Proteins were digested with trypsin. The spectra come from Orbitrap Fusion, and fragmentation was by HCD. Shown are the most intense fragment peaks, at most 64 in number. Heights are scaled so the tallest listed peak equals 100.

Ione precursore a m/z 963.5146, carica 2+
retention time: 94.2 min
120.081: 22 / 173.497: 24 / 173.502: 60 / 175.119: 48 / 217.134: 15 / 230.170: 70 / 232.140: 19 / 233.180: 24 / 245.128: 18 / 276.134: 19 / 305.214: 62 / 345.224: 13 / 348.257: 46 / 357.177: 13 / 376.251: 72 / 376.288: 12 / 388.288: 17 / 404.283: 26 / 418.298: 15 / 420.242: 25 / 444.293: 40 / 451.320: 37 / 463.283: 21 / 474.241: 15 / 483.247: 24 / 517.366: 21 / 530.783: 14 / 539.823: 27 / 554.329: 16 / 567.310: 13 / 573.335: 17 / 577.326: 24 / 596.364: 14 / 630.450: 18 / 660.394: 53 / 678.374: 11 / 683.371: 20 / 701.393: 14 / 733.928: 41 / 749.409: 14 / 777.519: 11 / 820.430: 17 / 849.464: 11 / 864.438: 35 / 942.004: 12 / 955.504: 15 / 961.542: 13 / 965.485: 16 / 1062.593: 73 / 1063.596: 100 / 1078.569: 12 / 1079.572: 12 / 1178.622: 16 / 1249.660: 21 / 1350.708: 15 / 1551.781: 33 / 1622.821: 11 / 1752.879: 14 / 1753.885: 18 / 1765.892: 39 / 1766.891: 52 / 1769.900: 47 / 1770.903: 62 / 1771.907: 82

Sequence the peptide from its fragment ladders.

At charge 2+, a precursor m/z of 963.5146 gives a neutral mass of 1925.015 Da.

y ladder, starting at 19.018 for water plus a proton, read from the C-terminus:
y1 175.119: +156.101 = R
y2 232.140: +57.021 = G
y3 345.224: +113.084 = L/I
y4 444.293: +99.069 = V
y5 573.335: +129.042 = E
y6 701.393: +128.058 = Q
y8 961.542: +260.149 = maybe F + L/I; order not shown
y9 1062.593: +101.051 = T
Gap from the last y ion to MH+: 863.43 = a gap of unknown composition

Starting from a proton (1.007), the b series reads from the N-terminus:
b1 376.251: +375.244 = A with the terminal +304.21
b2 463.283: +87.032 = S
b3 577.326: +114.043 = N
b4 678.374: +101.048 = T
b5 749.409: +71.035 = A
b6 864.438: +115.029 = D
b7 965.485: +101.047 = T
b8 1078.569: +113.084 = L/I

Joining the ladders at b 1078.569 and y 701.393: 147.07 = F

Match = [TMTpro]-ASNTADTLFQEVLGR, mass (calc.) = 1925.018 Da. The masses do not tell L from I, so that choice is not read from the ladders.

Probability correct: 0.99
Fragment matches:
* 175.119 = y1
* 232.140 = y2
* 345.224 = y3
* 444.293 = y4
* 573.335 = y5
* 701.393 = y6
* 961.542 = y8
* 1062.593 = y9
* 376.251 = b1
* 463.283 = b2
* 577.326 = b3
* 678.374 = b4
* 749.409 = b5
* 864.438 = b6
* 965.485 = b7
* 1078.569 = b8
* 348.257 = a1
* 357.177 = internal-QEV
* 120.081 = Imm-F
* 305.214 = cleaved tag
* 1079.572 = b8 13C